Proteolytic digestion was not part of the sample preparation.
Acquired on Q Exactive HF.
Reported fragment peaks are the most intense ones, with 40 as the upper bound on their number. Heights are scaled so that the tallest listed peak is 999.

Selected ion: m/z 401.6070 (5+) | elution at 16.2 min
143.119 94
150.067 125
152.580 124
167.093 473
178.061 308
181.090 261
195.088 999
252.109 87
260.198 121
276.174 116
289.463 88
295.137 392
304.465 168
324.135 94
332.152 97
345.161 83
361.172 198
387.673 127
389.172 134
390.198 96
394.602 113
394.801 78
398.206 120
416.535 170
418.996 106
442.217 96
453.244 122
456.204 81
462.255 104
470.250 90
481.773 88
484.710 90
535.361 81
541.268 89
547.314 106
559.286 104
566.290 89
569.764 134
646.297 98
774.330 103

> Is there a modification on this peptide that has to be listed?
No modification to report.

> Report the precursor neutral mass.
2002.999 Da [(m/z − 1.00728) × 5].

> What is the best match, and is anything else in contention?
GHGHEQQHGLGHGHKFKL
Chance of being right: 0.99

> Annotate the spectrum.
195.088,b2
167.093,a2
361.172,b10 3+
304.465,b8 3+
389.172,b4
569.764,b11 2+
387.673,b7 2+
260.198,y2
398.206,precursor-NH3 5+
276.174,internal KF
547.314,y10 2+
774.330,b7
332.152,internal HGH
390.198,y17 5+
324.135,internal GHE
484.710,b9 2+
470.250,internal GHKF
252.109,b3
456.204,b8 2+
535.361,y4